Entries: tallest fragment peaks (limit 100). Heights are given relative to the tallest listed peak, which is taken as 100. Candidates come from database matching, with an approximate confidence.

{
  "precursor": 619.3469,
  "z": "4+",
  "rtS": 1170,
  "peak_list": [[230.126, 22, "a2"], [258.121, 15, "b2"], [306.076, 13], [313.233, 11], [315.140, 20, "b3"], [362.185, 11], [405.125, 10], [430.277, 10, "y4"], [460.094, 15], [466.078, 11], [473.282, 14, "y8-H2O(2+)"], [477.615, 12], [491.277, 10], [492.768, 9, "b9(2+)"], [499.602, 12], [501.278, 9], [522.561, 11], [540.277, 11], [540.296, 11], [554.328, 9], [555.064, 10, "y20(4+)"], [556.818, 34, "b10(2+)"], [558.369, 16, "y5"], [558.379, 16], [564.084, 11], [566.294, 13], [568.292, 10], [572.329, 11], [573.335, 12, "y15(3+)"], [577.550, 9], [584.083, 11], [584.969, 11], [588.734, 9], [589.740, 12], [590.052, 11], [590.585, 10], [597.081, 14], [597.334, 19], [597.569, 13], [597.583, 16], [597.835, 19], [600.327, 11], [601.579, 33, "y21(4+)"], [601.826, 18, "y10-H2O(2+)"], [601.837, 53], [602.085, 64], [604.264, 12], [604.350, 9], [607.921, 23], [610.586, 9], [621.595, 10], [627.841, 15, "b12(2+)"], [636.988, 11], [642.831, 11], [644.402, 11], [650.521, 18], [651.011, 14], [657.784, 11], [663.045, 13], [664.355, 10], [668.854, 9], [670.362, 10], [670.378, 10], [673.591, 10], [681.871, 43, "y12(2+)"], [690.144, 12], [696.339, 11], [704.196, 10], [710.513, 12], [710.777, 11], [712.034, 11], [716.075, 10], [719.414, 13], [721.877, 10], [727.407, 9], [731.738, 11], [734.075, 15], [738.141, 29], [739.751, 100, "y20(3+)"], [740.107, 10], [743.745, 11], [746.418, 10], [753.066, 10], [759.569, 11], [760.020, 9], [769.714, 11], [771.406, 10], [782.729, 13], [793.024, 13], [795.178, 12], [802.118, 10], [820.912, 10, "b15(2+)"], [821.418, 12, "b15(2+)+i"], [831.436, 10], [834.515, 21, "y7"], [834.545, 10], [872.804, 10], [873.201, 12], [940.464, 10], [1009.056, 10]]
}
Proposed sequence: AWGGKKENLKAAQEEYIKRALA
Posterior probability: 90%
Modifications: none | Error: +5.8 ppm | Matched intensity: 28% | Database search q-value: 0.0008 | Species: Mus musculus

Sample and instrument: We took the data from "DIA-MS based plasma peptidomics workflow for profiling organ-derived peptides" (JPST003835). Origin (species): Mus musculus. Recorded for this sample: material: cerebellum; extract: endogenous peptide extract. Which protease was used? None; the peptides were measured undigested. Instrument for these spectra: timsTOF HT.